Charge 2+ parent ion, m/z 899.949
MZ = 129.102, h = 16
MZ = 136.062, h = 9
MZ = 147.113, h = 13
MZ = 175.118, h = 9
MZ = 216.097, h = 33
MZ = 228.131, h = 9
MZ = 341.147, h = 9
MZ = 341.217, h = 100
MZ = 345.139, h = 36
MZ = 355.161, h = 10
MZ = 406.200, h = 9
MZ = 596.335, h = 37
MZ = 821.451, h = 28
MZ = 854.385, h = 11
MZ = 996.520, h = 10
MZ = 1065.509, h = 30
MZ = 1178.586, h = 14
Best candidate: SQEYLLDEGPAPGTPPK
Posterior probability: 99%
Calculated monoisotopic mass: 1797.8785 Da | Measured neutral mass: 1797.883 Da | Order not shown by the fragments: S1-Q2, Y4-L5, D7-E8, G9-A11, P12-T14
Peak identities:
y1: 147.113
y3: 341.217
y6: 596.335
y9: 821.451
y11: 1065.509
y12: 1178.586
b2: 216.097
b3: 345.139
y1-H2O: 129.102
int(EGPA): 355.161

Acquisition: Species in the dataset: Macaca mulatta and Rattus norvegicus. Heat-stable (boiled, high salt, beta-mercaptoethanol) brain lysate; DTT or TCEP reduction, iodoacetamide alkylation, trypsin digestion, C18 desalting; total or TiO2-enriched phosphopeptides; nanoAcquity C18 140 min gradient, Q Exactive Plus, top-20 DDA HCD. The peptides result from digestion with trypsin.